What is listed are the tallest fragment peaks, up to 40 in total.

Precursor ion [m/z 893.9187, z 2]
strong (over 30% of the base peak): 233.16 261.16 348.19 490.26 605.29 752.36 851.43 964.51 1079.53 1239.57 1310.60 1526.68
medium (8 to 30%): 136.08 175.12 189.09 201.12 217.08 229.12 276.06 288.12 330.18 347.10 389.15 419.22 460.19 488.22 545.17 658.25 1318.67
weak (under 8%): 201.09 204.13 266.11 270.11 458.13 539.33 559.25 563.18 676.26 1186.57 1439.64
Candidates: {"FLSEAC[+57.0215]DLVFDAASGGK": "99%"}
Mods: carbamidomethylation on C6
Chemical formula: C78H119N19O27S
Calculated monoisotopic mass: 1785.8244 Da
Share of listed intensity explained: 90%
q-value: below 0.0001
Source protein: Small ribosomal subunit protein uS2c (rps2, A0A1D8DAR5)
Taxon: Cajanus cajan
Precursor neutral mass: 1785.823 Da
Residues whose order the peaks leave open: F1-L2, G16-K17
Matched peaks:
m/z 189.09: internal SE-28
m/z 201.09: internal EA
m/z 201.12: internal LS
m/z 204.13: y2
m/z 217.08: internal SE
m/z 229.12: internal DL
m/z 233.16: a2
m/z 261.16: b2
m/z 270.11: internal SEA-18
m/z 276.06: internal C[+57.0215]D
m/z 288.12: internal SEA
m/z 330.18: b3-18
m/z 347.10: internal AC[+57.0215]D
m/z 348.19: b3
m/z 389.15: internal C[+57.0215]DL
m/z 419.22: y5
m/z 460.19: internal AC[+57.0215]DL
m/z 488.22: internal C[+57.0215]DLV
m/z 490.26: y6
m/z 605.29: y7
m/z 752.36: y8
m/z 851.43: y9
m/z 964.51: y10
m/z 1079.53: y11
m/z 1239.57: y12
m/z 1310.60: y13
m/z 1439.64: b13
m/z 1526.68: b14

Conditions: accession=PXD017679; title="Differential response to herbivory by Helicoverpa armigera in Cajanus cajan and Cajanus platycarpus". The sample was taken from Cajanus cajan. The peptides come from proteins digested with trypsin. The instrument in this experiment was Q Exactive HF.